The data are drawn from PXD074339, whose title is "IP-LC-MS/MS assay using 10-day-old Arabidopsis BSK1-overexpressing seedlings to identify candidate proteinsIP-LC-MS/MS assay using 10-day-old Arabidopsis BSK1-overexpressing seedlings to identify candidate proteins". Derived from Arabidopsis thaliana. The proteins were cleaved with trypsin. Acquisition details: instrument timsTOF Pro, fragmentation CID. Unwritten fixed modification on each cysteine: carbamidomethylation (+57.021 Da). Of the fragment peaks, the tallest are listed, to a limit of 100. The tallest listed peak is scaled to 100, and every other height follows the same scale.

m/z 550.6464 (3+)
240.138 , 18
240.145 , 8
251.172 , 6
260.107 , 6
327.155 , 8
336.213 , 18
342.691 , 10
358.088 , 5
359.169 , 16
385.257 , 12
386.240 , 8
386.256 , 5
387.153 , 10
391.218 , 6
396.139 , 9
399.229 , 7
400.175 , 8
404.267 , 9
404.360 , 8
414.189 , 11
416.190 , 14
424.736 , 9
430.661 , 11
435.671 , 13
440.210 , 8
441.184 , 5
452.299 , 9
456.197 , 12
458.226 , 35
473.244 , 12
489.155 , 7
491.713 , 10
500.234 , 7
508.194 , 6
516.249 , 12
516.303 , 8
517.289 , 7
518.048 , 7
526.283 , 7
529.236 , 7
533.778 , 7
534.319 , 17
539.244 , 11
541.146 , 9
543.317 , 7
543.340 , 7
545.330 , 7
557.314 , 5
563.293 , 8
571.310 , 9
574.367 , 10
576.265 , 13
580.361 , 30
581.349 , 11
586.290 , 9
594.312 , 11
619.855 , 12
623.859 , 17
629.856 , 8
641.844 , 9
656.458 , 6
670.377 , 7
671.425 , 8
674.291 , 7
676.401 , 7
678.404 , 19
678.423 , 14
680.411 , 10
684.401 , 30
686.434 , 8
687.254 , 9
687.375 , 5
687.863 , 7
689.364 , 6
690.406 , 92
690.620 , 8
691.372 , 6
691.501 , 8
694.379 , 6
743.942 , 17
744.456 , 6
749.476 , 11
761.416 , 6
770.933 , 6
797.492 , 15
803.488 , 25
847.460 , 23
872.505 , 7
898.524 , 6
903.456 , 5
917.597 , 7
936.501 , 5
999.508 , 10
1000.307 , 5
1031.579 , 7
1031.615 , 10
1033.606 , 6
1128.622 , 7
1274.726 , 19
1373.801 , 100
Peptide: YIVDKDLLGVMQKK, 90%
Modified residues: none; Formula: C75H128N18O21S; Error: -2.9 ppm; Share of listed intensity explained: 38%; Bonds covered: 8 of 13; Precursor neutral mass: 1648.917 Da
Interpreted peaks: 1373.801 is y12, 690.406 is y6, 458.226 is int VDKD, 580.361 is y10^2, 803.488 is y7, 847.460 is b7, 678.404 is y12-H2O^2, 1274.726 is y11, 743.942 is y13^2, 534.319 is y4, 385.257 is y3-H2O, 473.244 is b4-H2O, 1031.615 is y9, 516.303 is y9^2, 386.240 is y3-NH3, 517.289 is y4-NH3, 399.229 is int DLLG